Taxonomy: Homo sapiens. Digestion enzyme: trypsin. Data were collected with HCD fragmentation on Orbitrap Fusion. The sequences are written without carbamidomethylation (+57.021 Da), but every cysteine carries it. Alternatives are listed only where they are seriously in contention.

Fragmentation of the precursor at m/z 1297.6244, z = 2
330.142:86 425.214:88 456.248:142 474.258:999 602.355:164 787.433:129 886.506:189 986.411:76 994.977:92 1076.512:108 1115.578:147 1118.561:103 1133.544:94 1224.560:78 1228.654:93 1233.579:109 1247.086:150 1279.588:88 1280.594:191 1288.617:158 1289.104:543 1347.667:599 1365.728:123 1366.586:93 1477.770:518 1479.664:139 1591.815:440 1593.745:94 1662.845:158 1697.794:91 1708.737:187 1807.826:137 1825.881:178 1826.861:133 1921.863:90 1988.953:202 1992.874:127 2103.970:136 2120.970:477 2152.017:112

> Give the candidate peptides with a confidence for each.
* NGGTLYYM(diox)APEHLNDVNAKPTEK	probable, 90%

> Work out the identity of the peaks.
y4 (474.26) | parent-NH3²⁺ (1289.10) | b19 (2120.97) | y14 (1591.82) | y17 (1988.95) | y8 (886.51) | b15 (1708.74) | y16 (1825.88) | y5 (602.36) | parent-H2O²⁺ (1288.62) | y15 (1662.85) | y10 (1115.58) | y4-H2O (456.25) | b13 (1479.66) | b16 (1807.83) | b19-NH3 (2103.97) | y7 (787.43) | b18 (1992.87) | y12 (1365.73) | y18 (2152.02) | y18²⁺ (1076.51) | b12 (1366.59) | y11 (1228.65) | y17²⁺ (994.98) | b17 (1921.86) | b5-H2O (425.21) | b4 (330.14) | b22²⁺ (1224.56) | b9-NH3 (986.41)

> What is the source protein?
Receptor-interacting serine/threonine-protein kinase 1 (RIPK1, Q13546), residues 186 to 208.